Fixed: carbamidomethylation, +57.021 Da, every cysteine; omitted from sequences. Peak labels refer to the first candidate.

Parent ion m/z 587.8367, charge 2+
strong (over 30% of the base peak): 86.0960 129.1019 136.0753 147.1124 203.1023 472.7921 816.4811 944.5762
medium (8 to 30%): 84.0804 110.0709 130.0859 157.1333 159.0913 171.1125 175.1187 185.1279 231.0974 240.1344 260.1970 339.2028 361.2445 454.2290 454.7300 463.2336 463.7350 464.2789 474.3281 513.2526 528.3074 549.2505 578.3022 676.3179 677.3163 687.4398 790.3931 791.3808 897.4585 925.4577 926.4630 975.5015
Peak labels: 84.0804: Imm-K-NH3, 86.0960: Imm-L/I, 129.1019: y(1)-H2O, 130.0859: y(1)-NH3, 147.1124: y(1), 203.1023: a(2), 231.0974: b(2), 260.1970: y(2), 361.2445: y(3), 464.2789: y(8)-NH3^2+, 472.7921: y(8)^2+, 474.3281: y(4), 528.3074: y(9)-H2O^2+, 687.4398: y(6), 816.4811: y(7), 897.4585: b(8)-H2O, 944.5762: y(8)
Interpretation: TEKENVLTLK [near certain, 99%]
PTMs: none | Formula: C51H91N13O18 | Calculated monoisotopic mass: 1173.6605 Da | Precursor error: -1.4 ppm | Explained intensity: 55% | Backbone bonds with an ion: 7 of 9 | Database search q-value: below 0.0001 | Measured neutral mass: 1173.659 Da

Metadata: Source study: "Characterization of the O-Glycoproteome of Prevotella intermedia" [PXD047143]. This sample is of Prevotella intermedia ATCC 25611 = DSM 20706 origin. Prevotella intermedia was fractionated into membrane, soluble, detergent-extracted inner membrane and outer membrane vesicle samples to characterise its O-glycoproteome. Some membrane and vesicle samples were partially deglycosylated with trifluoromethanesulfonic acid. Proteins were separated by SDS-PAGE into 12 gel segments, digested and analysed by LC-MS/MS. Recorded for this sample: strain: ATCC 25611. The digestion used trypsin. The measurements were made on Orbitrap Fusion Lumos.